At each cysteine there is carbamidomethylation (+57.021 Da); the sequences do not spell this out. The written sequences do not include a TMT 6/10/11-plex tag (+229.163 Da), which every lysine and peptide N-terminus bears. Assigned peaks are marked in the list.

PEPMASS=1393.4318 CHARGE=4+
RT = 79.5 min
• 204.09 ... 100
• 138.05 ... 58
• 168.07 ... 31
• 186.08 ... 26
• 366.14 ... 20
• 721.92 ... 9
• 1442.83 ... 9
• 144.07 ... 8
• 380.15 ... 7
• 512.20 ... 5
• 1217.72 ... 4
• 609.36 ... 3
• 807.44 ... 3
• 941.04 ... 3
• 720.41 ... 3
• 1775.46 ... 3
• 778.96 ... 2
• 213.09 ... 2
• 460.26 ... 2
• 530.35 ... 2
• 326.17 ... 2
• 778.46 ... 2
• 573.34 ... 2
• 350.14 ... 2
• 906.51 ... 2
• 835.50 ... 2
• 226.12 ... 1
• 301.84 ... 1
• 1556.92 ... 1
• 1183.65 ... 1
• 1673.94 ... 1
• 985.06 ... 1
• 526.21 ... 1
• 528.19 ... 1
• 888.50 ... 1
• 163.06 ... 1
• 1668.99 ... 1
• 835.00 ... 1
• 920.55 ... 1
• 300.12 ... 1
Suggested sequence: no reliable match
Measured neutral mass: 5569.698 Da

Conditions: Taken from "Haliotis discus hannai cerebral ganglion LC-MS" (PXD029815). Material from Haliotis discus hannai was analysed. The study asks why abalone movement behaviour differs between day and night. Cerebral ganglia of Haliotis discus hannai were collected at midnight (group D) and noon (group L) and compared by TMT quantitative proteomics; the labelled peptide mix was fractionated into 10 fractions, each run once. Sample conditions: run type: fraction series; material: cerebral ganglion; time of day: 00:00 (group D) and 12:00 (group L) mixed in TMT set. Protein cleavage by trypsin. Data were collected with HCD fragmentation on LTQ FT.